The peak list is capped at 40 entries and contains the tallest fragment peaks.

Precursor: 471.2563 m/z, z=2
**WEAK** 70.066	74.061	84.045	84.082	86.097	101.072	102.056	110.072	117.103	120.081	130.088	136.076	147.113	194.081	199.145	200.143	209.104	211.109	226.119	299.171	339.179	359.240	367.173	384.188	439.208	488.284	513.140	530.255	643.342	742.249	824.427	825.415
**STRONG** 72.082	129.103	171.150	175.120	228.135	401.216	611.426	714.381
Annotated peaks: 175.120 y1, 401.216 y3, 530.255 y4, 643.342 y5, 714.381 y6, 228.135 b2, 299.171 b3, 384.188 y3-NH3, 824.427 y7-H2O, 825.415 y7-NH3, 211.109 b2-NH3, 200.143 a2, 70.066 Imm-P, 72.082 Imm-V, 84.045 Imm-E-H2O, 86.097 Imm-L/I, 101.072 Imm-Q, 102.056 Imm-E
Peptide: VQALEPER [confident]
Modifications: none
Error: +0.3 ppm
Protein match: Heterokaryon incompatibility domain-containing protein (SMACR_08522, A0A8S8ZHQ2)
Position in protein: 647-654
Protein's organism: Sordaria macrospora

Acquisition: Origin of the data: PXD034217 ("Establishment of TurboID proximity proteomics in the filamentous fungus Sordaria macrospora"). Species of origin: Sordaria macrospora. Experimental condition: material: mycelium; medium: Sordaria Westergaard's medium with 50 nM biotin and 40 mg/L arginine; time: 4 days growth; treatment: biotin boost 10 µM, 30 min; extract: biotin affinity purification (Strep-Tactin). Enzyme used for proteolysis: trypsin. Data were collected on Q Exactive HF. These are deconvoluted peaks, so an ion of higher charge, the precursor included, can appear at its 1+ m/z.